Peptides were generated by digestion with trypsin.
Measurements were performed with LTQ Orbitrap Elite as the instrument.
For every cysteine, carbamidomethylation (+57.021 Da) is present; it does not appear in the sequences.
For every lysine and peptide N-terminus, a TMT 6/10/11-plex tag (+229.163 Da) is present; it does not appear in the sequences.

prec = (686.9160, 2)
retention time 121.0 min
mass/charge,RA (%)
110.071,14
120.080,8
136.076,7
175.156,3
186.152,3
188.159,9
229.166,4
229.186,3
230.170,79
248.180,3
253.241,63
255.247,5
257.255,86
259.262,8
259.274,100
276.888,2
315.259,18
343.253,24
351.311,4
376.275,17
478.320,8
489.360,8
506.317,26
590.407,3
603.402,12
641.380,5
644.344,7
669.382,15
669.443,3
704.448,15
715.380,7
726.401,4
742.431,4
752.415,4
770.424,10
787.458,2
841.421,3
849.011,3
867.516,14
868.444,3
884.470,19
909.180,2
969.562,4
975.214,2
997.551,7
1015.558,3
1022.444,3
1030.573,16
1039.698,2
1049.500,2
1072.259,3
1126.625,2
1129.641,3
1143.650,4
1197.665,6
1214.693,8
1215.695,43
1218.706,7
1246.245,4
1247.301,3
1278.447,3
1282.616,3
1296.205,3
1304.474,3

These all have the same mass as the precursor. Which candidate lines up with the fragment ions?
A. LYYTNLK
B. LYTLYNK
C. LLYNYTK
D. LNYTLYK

Best fit: A
Matched b and y ions stand at 12 for A, 6 for B, 4 for C and 4 for D.

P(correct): 98%
Labelled peaks: 136.076 imm. Y; 230.170 whole tag; 315.259 a1; 343.253 b1; 376.275 y1; 478.320 a2; 489.360 y2; 506.317 b2; 603.402 y3; 641.380 a3; 669.382 b3; 704.448 y4; 742.431 a4; 752.415 b4-H2O; 770.424 b4; 867.516 y5; 884.470 b5; 969.562 a6; 997.551 b6; 1030.573 y6